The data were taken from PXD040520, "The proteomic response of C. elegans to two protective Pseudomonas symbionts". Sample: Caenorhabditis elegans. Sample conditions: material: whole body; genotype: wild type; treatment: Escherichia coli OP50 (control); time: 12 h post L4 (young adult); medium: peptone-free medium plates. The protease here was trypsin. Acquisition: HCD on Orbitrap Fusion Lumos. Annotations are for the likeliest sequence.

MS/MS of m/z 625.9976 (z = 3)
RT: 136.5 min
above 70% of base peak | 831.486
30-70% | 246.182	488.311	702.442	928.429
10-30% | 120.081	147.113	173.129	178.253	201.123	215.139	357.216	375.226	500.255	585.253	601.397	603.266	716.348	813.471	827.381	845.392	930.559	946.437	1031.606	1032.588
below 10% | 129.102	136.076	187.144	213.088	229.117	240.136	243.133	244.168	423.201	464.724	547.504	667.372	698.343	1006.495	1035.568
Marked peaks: 147.113 is y1 +K, 246.182 is y2 +V, 375.226 is y3 +E, 488.311 is y4 +L, 601.397 is y5 +I, 702.442 is y6 +T, 831.486 is y7 +E, 930.559 is y8 +V, 1031.606 is y9 +T, 603.266 is b5, 716.348 is b6 +L, 845.392 is b7 +E, 423.201 is b7(2+), 946.437 is b8 +T, 129.102 is y1-H2O, 357.216 is y3-H2O, 813.471 is y7-H2O, 585.253 is b5-H2O, 698.343 is b6-H2O, 827.381 is b7-H2O, 928.429 is b8-H2O, 464.724 is b8-H2O(2+), 173.129 is internal TV-CO, 187.144 is internal TL-CO, 201.123 is internal TV, 215.139 is internal TL, 229.117 is internal VE, 243.133 is internal LE
Call: DKEETLETVETILEVK
Confidence: near certain
Calculated mass: 1874.9725 Da | Explained intensity: 85% | Backbone bonds with an ion: 11 of 15 | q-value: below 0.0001 | Protein match: G-patch domain-containing protein (CELE_T23G7.3, Q22705) | Protein positions: 261-276 | Protein's organism: Caenorhabditis elegans